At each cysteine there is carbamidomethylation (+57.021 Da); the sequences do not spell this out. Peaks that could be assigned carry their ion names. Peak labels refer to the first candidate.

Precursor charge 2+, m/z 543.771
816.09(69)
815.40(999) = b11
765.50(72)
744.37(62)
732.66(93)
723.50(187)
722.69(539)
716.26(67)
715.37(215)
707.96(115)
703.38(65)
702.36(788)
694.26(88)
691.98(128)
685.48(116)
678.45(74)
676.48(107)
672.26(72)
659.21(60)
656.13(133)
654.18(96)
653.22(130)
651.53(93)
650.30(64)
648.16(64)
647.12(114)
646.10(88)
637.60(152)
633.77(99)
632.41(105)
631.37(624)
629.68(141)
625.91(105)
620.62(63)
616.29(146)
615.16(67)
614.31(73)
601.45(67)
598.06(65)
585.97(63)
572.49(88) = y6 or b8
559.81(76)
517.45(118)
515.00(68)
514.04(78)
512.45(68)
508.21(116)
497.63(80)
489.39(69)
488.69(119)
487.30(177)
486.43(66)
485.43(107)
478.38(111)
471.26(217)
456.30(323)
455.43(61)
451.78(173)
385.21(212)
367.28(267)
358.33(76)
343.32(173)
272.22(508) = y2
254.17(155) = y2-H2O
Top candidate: GGQGAGSGSGVPR
Posterior probability: 55%
Precursor neutral mass: 1085.527 Da

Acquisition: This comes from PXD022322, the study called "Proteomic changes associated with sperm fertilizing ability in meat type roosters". The sample was obtained from Gallus gallus. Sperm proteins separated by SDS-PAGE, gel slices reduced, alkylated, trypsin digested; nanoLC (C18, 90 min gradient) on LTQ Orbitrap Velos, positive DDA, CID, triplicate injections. Conditions of this sample: material: spermatozoa. Enzymatic digestion was performed using trypsin. Measurements were performed with LTQ Orbitrap Velos as the instrument. Fragments were measured at unit resolution, so match them within 0.5 m/z.